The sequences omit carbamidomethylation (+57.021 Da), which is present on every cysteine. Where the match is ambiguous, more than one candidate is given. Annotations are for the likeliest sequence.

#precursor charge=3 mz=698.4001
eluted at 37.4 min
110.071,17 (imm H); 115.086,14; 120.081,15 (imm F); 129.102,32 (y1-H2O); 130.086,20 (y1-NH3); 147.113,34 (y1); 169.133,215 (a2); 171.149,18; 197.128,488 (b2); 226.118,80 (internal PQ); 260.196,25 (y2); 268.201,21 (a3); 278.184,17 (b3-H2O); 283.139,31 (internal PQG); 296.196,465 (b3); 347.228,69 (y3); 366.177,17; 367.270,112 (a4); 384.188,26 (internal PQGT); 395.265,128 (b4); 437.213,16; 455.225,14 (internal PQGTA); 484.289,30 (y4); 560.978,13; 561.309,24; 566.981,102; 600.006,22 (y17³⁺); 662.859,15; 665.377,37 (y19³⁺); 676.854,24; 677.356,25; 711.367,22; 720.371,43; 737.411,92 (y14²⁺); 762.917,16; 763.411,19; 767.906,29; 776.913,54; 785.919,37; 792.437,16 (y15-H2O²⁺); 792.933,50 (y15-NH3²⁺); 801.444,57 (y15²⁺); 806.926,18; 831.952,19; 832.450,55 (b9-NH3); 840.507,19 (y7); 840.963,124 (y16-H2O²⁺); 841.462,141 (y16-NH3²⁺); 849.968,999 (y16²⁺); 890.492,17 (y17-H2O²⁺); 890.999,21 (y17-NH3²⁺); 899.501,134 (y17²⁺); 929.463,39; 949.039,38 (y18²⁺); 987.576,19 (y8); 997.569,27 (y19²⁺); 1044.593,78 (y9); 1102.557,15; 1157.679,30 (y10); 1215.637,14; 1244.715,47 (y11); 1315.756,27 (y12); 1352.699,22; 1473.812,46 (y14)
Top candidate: VPVVPQGTASLGFSRIHSLK
Reliability: confident, 99%
Mods: none; Elemental formula: C95H157N27O26; Monoisotopic mass: 2092.1793 Da; Share of listed intensity explained: 86%; Backbone bonds with an ion: 16 of 19; Measured neutral mass: 2092.178 Da

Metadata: Experimental condition: run type: standard. Fragmentation technique: HCD. The sample consists of synthetic peptides.